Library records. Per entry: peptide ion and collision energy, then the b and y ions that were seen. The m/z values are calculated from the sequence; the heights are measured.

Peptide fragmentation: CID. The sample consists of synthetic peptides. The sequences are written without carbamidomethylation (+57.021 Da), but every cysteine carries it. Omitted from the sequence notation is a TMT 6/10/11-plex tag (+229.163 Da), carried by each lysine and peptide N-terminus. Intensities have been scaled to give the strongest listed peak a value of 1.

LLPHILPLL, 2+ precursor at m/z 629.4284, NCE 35
245.186  0.04 [y2]
342.239  0.46 [y3]
343.254  0.09 [b1]
345.729  0.25 [b4^2]
402.271  0.29 [b5^2]
455.323  0.16 [y4]
456.338  0.13 [b2]
458.813  0.33 [b6^2]
507.339  0.10 [b7^2]
553.391  0.02 [b3]
563.881  0.26 [b8^2]
568.407  0.01 [y5]
690.450  0.12 [b4]
802.519  0.03 [y7]
803.534  0.27 [b5]
915.603  0.06 [y8]
916.618  1.00 [b6]

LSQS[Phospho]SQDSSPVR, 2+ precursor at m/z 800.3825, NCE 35
274.187  0.02 [y2]
343.254  0.10 [b1]
371.240  0.09 [y3]
430.286  0.05 [b2]
458.272  0.10 [y4]
545.304  1.00 [y5]
558.345  0.16 [b3]
585.743  0.06 [y10^2]
629.259  0.07 [y11^2]
660.331  0.19 [y6]
725.343  0.07 [b4]
788.390  0.14 [y7]
812.375  0.01 [b5]
875.422  0.36 [y8]
940.434  0.14 [b6]
1042.420  0.07 [y9]
1055.461  0.48 [b7]
1142.493  0.07 [b8]
1170.479  0.02 [y10]
1229.525  0.02 [b9]
1257.511  0.09 [y11]
1425.646  0.08 [b11]

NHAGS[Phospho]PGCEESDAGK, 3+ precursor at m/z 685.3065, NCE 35
241.140  0.01 [b2^2]
305.169  0.01 [b4^2]
344.213  0.05 [b1]
353.700  0.01 [y5^2]
376.276  0.10 [y1]
388.668  0.03 [b5^2]
418.222  0.03 [y6^2]
433.297  0.61 [y2]
465.705  0.11 [b7^2]
481.272  0.16 [b2]
482.743  0.07 [y7^2]
504.334  0.58 [y3]
545.721  0.10 [b8^2]
552.309  0.21 [b3]
562.758  0.06 [y8^2]
591.269  0.04 [y9^2]
609.331  0.09 [b4]
610.242  0.25 [b9^2]
619.361  0.39 [y4]
639.795  1.00 [y10^2]
674.763  0.22 [b10^2]
706.393  0.61 [y5]
718.279  0.13 [b11^2]
723.294  0.01 [y11^2]
751.805  0.02 [y12^2]
775.793  0.46 [b12^2]
776.329  0.43 [b5]
787.324  0.06 [y13^2]
811.311  0.48 [b13^2]
835.436  0.30 [y6]
839.822  0.05 [b14^2]
855.853  0.02 [y14^2]
930.403  0.03 [b7]
964.478  0.17 [y7]
1090.434  0.02 [b8]
1124.509  0.03 [y8]
1181.531  0.02 [y9]
1278.583  0.01 [y10]

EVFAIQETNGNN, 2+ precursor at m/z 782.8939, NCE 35
247.104  0.03 [y2]
304.125  0.07 [y3]
359.213  0.08 [b1]
418.168  0.11 [y4]
458.281  0.21 [b2]
519.216  0.21 [y5]
605.350  0.31 [b3]
648.258  0.27 [y6]
676.387  0.72 [b4]
789.471  1.00 [b5]
889.401  0.17 [y8]
917.529  0.75 [b6]
960.438  0.15 [y9]
1046.572  0.59 [b7]
1107.506  0.14 [y10]
1147.620  0.30 [b8]
1206.575  0.02 [y11]
1261.663  0.18 [b9]
1318.684  0.06 [b10]

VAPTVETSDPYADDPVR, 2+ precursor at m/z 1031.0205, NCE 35
329.239  0.05 [b1]
371.240  0.26 [y3]
400.276  0.10 [b2]
486.267  0.11 [y4]
598.376  0.03 [b4]
672.331  0.01 [y6]
697.445  0.06 [b5]
826.487  0.09 [b6]
866.905  0.02 [y16^2]
927.535  0.03 [b7]
932.447  1.00 [y8]
1014.567  0.11 [b8]
1047.474  0.02 [y9]
1129.594  0.88 [b9]
1134.506  0.02 [y10]
1235.554  0.05 [y11]
1364.596  0.06 [y12]
1389.710  0.02 [b11]
1460.747  0.01 [b12]
1463.665  0.01 [y13]
1575.774  0.16 [b13]
1661.765  0.19 [y15]
1690.801  0.23 [b14]
1732.802  0.10 [y16]
1886.922  0.01 [b16]

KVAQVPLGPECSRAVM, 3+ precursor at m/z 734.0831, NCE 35
294.218  0.04 [b1^2]
343.752  0.08 [b2^2]
379.270  0.21 [b3^2]
443.300  1.00 [b4^2]
475.215  0.04 [y8^2]
476.265  0.01 [y4]
492.834  0.57 [b5^2]
503.726  0.02 [y9^2]
541.360  0.08 [b6^2]
563.297  0.03 [y5]
587.428  0.04 [b1]
597.902  0.17 [b7^2]
608.794  0.28 [y11^2]
626.413  0.25 [b8^2]
658.328  0.05 [y12^2]
674.939  0.06 [b9^2]
686.497  0.04 [b2]
723.328  0.06 [y6]
739.461  0.03 [b10^2]
757.534  0.04 [b3]
819.476  0.01 [b11^2]
852.370  0.02 [y7]
862.992  0.01 [b12^2]
885.592  0.20 [b4]
941.043  0.04 [b13^2]
949.423  0.25 [y8]
976.561  0.02 [b14^2]
984.661  0.34 [b5]
1006.444  0.33 [y9]
1026.095  0.02 [b15^2]
1119.529  0.08 [y10]
1194.797  0.02 [b7]
1216.581  0.53 [y11]
1251.819  0.02 [b8]
1315.650  0.03 [y12]
1443.708  0.01 [y13]

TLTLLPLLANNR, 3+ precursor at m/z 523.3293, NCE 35
175.119  0.01 [y1]
289.162  0.01 [y2]
294.167  0.02 [y5^2]
331.218  0.01 [b1]
350.709  0.01 [y6^2]
399.235  1.00 [y7^2]
403.205  0.13 [y3]
444.302  0.01 [b2]
474.242  0.32 [y4]
512.319  0.06 [y9^2]
545.350  0.01 [b3]
587.326  0.12 [y5]
619.385  0.01 [y11^2]
658.434  0.20 [b4]
700.410  0.04 [y6]
771.518  0.45 [b5]
797.463  0.34 [y7]
981.655  0.04 [b7]

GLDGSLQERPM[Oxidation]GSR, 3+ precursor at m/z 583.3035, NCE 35
360.185  0.14 [y6^2]
515.303  0.43 [b3]
563.261  1.00 [y5]
593.325  0.14 [b9^2]
617.304  0.57 [y11^2]
787.396  0.14 [b13^2]

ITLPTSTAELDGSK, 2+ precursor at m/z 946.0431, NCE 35
343.254  0.16 [b1]
376.276  0.41 [y1]
444.302  0.27 [b2]
463.308  0.08 [y2]
520.329  0.65 [y3]
557.386  0.36 [b3]
568.803  0.01 [y9^2]
619.327  0.02 [y10^2]
635.356  0.12 [y4]
654.439  0.02 [b4]
667.854  0.04 [y11^2]
724.396  0.02 [y12^2]
748.440  0.17 [y5]
755.486  0.10 [b5]
774.920  0.08 [y13^2]
842.518  0.07 [b6]
877.483  0.13 [y6]
948.520  0.01 [y7]
1014.603  0.06 [b8]
1049.568  0.10 [y8]
1136.600  0.11 [y9]
1143.646  0.13 [b9]
1237.647  0.05 [y10]
1256.730  0.08 [b10]
1334.700  1.00 [y11]
1371.757  0.57 [b11]
1428.778  0.02 [b12]
1447.784  0.10 [y12]
1515.810  0.13 [b13]
1548.832  0.22 [y13]